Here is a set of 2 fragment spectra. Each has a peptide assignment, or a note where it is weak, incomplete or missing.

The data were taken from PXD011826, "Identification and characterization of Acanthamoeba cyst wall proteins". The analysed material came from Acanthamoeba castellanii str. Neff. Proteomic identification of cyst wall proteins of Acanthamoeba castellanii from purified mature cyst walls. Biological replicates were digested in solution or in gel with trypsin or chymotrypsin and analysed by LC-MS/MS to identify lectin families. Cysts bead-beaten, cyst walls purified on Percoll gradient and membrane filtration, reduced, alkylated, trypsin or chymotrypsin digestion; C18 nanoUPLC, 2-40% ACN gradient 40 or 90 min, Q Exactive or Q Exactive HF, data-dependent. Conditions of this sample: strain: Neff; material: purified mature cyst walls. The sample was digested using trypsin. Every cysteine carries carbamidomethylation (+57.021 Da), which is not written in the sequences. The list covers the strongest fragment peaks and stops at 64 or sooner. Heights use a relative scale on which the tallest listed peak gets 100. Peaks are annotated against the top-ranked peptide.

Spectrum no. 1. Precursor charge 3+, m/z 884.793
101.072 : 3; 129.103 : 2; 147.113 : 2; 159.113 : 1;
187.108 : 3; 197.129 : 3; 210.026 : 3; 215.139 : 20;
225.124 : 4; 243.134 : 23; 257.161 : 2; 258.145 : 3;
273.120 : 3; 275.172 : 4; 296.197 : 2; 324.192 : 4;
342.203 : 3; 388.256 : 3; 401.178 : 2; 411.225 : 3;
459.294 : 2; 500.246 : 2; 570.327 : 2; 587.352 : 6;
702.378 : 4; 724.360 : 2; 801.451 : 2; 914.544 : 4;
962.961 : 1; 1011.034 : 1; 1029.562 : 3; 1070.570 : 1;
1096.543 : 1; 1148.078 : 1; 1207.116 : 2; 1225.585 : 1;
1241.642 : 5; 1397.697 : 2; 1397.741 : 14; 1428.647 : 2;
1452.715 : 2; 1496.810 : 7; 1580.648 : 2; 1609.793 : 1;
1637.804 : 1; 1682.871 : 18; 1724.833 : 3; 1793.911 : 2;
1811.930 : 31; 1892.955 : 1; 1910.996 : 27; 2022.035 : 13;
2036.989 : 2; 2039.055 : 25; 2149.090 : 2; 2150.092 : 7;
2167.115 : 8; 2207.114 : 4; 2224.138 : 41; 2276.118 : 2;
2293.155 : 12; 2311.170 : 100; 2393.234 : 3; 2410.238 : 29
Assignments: y1 (147.11), y2 (275.17), y3 (388.26), y4 (459.29), y5 (587.35), y6 (702.38), y7 (801.45), y9 (1029.56), y11 (1241.64), y12 (1397.74), y13 (1496.81), y15 (1811.93), y16 (1911.00), y17 (2039.06), y18 (2167.12), y19 (2224.14), y20 (2311.17), y21 (2410.24), b2 (243.13), b3 (342.20), y1-H2O (129.10), y2-H2O (257.16), y2-NH3 (258.15), y5-NH3 (570.33), y15-H2O (1793.91), y17-NH3 (2022.04), y17-H2O²⁺ (1011.03), y18-H2O (2149.09), y18-NH3 (2150.09), y19-NH3 (2207.11), y20-H2O (2293.16), b2-H2O (225.12), b3-H2O (324.19), b4-H2O (411.23), b7-H2O (724.36), a2 (215.14), VS-CO internal (159.11), VS internal (187.11), SGQ internal (273.12), SGQQ internal (401.18), imm. Q (101.07)
Ranked matches:
* ELVSGQQVEWVRPDDLVDQALQK	more likely than not, 75%

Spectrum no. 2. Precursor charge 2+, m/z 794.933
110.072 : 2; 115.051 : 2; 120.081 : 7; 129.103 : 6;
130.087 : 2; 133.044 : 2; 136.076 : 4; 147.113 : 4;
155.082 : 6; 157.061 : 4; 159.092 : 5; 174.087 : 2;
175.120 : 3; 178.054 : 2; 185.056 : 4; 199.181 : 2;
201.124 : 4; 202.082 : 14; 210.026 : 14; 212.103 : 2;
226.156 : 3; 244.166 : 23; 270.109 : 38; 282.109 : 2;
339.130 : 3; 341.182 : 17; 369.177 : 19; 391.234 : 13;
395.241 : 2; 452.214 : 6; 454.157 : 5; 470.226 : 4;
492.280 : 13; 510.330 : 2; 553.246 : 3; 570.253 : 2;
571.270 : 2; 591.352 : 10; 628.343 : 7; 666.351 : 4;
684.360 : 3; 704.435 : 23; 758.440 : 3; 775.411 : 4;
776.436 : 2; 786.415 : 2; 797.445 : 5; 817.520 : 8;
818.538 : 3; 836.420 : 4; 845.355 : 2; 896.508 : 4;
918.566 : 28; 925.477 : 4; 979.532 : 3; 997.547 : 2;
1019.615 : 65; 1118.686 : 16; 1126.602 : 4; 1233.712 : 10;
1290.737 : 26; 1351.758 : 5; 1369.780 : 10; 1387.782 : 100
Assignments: y1 (147.11), y2 (244.17), y3 (391.23), y4 (492.28), y5 (591.35), y6 (704.44), y7 (817.52), y8 (918.57), y9 (1019.62), y10 (1118.69), y11 (1233.71), y12 (1290.74), y13 (1387.78), b2 (202.08), b6 (570.25), y1-H2O (129.10), y1-NH3 (130.09), y2-H2O (226.16), y13-H2O (1369.78), b2-NH3 (185.06), b3-NH3 (282.11), b4-NH3 (339.13), b5-NH3 (454.16), a2 (174.09), precursor-NH3²⁺ (786.42), PG internal (155.08), VT internal (201.12), NP internal (212.10), PGD internal (270.11), PGDV internal (369.18), PGDVT internal (470.23), PGDVTT internal (571.27), imm. F (120.08)
Ranked matches:
* SNPGDVTTILVTFPK	more likely than not, 75%